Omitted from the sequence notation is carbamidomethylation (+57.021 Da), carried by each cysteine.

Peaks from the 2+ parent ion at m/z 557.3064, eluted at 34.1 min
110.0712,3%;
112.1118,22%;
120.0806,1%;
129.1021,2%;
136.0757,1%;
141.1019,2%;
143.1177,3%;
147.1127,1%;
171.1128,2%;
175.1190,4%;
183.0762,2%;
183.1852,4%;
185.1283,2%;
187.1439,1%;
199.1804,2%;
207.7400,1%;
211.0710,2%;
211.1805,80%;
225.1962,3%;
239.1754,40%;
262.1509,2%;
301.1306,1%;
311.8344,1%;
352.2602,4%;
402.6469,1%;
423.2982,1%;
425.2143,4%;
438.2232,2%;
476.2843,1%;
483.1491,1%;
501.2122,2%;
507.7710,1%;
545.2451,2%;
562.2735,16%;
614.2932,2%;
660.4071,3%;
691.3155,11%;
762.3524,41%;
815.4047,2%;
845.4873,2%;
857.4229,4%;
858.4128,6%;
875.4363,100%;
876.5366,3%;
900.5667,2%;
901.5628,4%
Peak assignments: immonium H = 110.0712, immonium Y = 136.0757, y1 = 175.1190, int IA = 185.1283, a2 = 211.1805, b2 = 239.1754, y2 = 262.1509, int HY = 301.1306, b3 = 352.2602, b4 = 423.2982, y3 = 425.2143, y7++ = 438.2232, int AEHY = 501.2122, y4-NH3 = 545.2451, y4 = 562.2735, y5 = 691.3155, y6 = 762.3524, y7-H2O = 857.4229, y7-NH3 = 858.4128, y7 = 875.4363
Peptide call: [+26.0157]-VIIAEHYSR
Reliability: 0.30
Precursor neutral mass: 1112.598 Da

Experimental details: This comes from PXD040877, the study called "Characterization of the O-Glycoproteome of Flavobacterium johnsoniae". Material from Flavobacterium johnsoniae UW101 was analysed. Recorded for this sample: strain: UW101; extract: SDS-PAGE gel bands, trypsin digest. The digestion used trypsin. Instrument: Orbitrap Fusion Lumos.